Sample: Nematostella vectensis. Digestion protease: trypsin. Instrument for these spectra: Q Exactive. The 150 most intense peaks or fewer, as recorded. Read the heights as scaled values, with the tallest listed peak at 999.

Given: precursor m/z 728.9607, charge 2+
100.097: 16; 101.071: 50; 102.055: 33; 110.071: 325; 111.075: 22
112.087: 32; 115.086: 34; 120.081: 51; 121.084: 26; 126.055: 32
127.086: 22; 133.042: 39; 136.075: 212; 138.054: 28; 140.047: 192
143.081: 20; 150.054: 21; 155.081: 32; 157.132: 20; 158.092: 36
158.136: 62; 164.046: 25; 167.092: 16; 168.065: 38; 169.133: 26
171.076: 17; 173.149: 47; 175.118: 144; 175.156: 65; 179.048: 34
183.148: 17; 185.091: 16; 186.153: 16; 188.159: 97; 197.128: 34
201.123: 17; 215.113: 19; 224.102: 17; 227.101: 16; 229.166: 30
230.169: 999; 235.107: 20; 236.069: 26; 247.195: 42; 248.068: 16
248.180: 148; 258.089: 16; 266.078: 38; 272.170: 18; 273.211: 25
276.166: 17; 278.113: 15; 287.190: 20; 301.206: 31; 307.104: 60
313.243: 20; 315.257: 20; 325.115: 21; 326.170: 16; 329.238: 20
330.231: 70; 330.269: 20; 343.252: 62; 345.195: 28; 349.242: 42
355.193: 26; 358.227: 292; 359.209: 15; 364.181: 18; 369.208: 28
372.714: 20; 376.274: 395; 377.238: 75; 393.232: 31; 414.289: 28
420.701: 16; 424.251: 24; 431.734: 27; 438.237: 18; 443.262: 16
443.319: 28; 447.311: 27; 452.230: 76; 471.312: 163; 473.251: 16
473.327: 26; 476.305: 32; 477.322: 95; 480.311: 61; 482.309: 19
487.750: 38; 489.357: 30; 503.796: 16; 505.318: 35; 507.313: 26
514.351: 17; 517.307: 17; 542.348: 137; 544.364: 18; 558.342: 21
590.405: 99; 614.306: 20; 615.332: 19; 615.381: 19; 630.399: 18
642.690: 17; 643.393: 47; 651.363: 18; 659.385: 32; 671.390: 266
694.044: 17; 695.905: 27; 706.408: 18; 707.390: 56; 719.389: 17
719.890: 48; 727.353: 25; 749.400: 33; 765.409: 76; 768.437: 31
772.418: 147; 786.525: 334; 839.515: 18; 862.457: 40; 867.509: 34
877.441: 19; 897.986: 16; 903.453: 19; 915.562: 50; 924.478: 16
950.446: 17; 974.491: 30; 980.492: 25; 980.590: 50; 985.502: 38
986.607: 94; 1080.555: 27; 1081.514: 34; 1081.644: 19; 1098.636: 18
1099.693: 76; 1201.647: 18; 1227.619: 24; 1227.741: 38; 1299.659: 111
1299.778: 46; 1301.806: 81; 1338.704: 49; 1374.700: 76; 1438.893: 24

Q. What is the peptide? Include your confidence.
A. [+229.1629]-QLAEPVLTK[+229.1629] [secure]

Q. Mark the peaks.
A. y1 376.274 | y2 477.322 | y3 590.405 | y5 786.525 | y6 915.562 | y7 986.607 | y8 1099.693 | b1 358.227 | b2 471.312 | b3 542.348 | b4 671.390 | b5 768.437 | b6 867.509 | b7 980.590 | b8 1081.644 | a1 330.231 | a2 443.319 | a3 514.351 | a4 643.393 | a6 839.515 | int EPV 326.170 | immonium Q 101.071 | immonium E 102.055 | tag ion 230.169